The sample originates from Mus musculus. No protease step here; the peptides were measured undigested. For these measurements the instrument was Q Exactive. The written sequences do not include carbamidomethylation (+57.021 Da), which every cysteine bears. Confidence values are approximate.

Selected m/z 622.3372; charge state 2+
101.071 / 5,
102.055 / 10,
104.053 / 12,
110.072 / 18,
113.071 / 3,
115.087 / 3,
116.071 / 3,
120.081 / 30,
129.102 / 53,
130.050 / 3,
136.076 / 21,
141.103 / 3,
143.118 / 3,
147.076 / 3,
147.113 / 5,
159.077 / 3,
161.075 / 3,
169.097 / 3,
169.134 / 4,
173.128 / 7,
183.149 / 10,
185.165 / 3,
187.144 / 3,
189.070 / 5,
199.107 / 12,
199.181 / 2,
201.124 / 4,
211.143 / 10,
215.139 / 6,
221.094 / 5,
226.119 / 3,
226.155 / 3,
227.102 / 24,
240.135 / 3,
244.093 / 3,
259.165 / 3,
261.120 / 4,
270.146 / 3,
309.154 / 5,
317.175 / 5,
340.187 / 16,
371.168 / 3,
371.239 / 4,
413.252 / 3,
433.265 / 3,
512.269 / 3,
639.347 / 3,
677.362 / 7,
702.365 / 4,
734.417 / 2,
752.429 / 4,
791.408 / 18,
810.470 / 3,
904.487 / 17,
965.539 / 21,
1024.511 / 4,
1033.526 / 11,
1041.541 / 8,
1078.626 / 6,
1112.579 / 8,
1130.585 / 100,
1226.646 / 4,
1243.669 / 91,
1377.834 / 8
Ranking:
1. IPELNGKLTGMA (very strong)
Elemental formula: C54H94N14O17S | Monoisotopic mass: 1242.6642 Da | Intensity explained: 50% | Precursor neutral mass: 1242.660 Da | Order taken from the database: G6-K7, T9-G10, M11-A12
Annotated peaks: 102.055 [immonium E], 104.053 [immonium M], 183.149 [a2], 211.143 [b2], 221.094 [y2], 340.187 [b3], 413.252 [int. LNGK], 433.265 [b8(2+)], 639.347 [int. PELNGK], 677.362 [y7], 734.417 [b7-H2O], 752.429 [b7], 791.408 [y8], 904.487 [y9], 1033.526 [y10], 1112.579 [y11-H2O], 1130.585 [y11], 1243.669 [precursor]